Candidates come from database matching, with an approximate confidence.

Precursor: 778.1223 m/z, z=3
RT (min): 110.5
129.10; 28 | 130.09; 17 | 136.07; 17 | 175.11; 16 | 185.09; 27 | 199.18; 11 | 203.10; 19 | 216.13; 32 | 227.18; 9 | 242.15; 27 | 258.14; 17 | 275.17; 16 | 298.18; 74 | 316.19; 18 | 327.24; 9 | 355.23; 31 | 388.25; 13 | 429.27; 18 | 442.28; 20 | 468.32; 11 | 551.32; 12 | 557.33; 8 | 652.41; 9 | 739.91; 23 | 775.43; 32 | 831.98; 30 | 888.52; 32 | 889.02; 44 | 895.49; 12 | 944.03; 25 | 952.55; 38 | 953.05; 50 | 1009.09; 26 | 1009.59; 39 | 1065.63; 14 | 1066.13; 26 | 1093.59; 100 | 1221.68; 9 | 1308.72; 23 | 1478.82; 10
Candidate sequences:
* TTLLQLLAGISKPTSGSIYIQK (confidence 0.99)
Elemental formula: C106H182N26O32 | Monoisotopic mass: 2331.3413 Da | Mass error: +1.6 ppm | Source protein: ABC transporter I member 11 (KIW84_035469, A0A9D4Y1D5) | Position in protein: 107-128 | Organism: Pisum sativum | Observed mass: 2331.345 Da | Order not fixed by the main ion series: G9-I10, P13-T14, S15-I18, Q21-K22
Annotated peaks:
* 129.10 = y(1)-H2O
* 130.09 = y(1)-NH3
* 136.07 = imm. Y
* 175.11 = a(2)
* 185.09 = b(2)-H2O
* 199.18 = int. LL-CO
* 203.10 = b(2)
* 216.13 = int. SK
* 227.18 = int. LL
* 242.15 = int. LQ
* 258.14 = y(2)-NH3
* 275.17 = y(2)
* 298.18 = b(3)-H2O
* 316.19 = b(3)
* 355.23 = int. LLQ
* 388.25 = y(3)
* 429.27 = b(4)
* 468.32 = int. LLQL
* 551.32 = y(4)
* 557.33 = b(5)
* 652.41 = b(6)-H2O
* 739.91 = y(14) 2+
* 775.43 = y(15) 2+
* 831.98 = y(16) 2+
* 888.52 = y(17) 2+
* 889.02 = y(17) 2+ iso1
* 895.49 = y(8)
* 944.03 = y(18)-NH3 2+
* 952.55 = y(18) 2+
* 953.05 = y(18) 2+ iso1
* 1009.09 = y(19) 2+
* 1009.59 = y(19) 2+ iso1
* 1065.63 = y(20) 2+
* 1066.13 = y(20) 2+ iso1
* 1093.59 = y(10)
* 1221.68 = y(11)
* 1308.72 = y(12)
* 1478.82 = y(14)

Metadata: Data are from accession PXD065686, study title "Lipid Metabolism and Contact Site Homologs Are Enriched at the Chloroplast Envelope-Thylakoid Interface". The analysed material came from Lathyrus oleraceus. Conditions of this sample: material: chloroplast membrane fraction; extract: sucrose gradient membrane fraction, in-gel tryptic digest. Protein digestion was performed with trypsin. MS used: Orbitrap Eclipse.